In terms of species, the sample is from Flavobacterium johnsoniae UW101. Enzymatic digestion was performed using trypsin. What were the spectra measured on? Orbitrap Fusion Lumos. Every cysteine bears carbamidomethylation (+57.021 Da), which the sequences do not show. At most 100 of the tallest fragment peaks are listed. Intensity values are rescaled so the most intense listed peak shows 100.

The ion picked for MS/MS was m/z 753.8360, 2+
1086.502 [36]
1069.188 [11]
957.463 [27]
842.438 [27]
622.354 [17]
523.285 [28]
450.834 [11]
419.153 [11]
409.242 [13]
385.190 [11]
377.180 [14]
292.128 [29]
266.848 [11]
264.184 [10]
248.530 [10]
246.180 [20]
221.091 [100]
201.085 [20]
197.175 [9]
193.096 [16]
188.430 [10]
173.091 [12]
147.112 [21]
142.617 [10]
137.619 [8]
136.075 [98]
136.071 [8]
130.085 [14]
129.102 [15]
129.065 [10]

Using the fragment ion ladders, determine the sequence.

The precursor at m/z 753.8360 with charge 2+ has a neutral mass of 1505.657 Da.

Series: y; read from: C-terminus; start: water plus a proton (19.018):
y1 147.112: +128.094 = K
y2 246.180: +99.068 = V
y3 409.242: +163.062 = Y
y4 523.285: +114.043 = N
y5 622.354: +99.069 = V
y7 842.438: +220.084 = a gap that may be G + Y (this step gives no order)
y8 957.463: +115.025 = D
y9 1086.502: +129.039 = E
Last y ion to MH+: 420.16 = unidentified residues

Reading the b ions from the N-terminus, with a proton (1.007) as the start:
b2 221.091: +220.084 = a gap that may be G + Y (this step gives no order)
b3 292.128: +71.037 = A

Joining the ladders at b 292.128 and y 1086.502: 129.04 = E

Sequence with mass gaps: [220.084]AEED[220.084]VNYVK.

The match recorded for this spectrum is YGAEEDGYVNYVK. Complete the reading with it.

- YG: calculated 220.085, observed 220.084
- GY: calculated 220.085, observed 220.084
The whole peptide comes to 1505.667 Da, against 1505.657 measured.

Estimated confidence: firm, 99%
Labelled peaks: 129.065 -> internal GA, 129.102 -> y1-H2O, 130.085 -> y1-NH3, 136.075 -> Y immonium, 147.112 -> y1, 173.091 -> internal AE-CO, 193.096 -> a2, 201.085 -> internal AE, 221.091 -> b2, 246.180 -> y2, 292.128 -> b3, 377.180 -> internal YVN, 409.242 -> y3, 523.285 -> y4, 622.354 -> y5, 842.438 -> y7, 957.463 -> y8, 1086.502 -> y9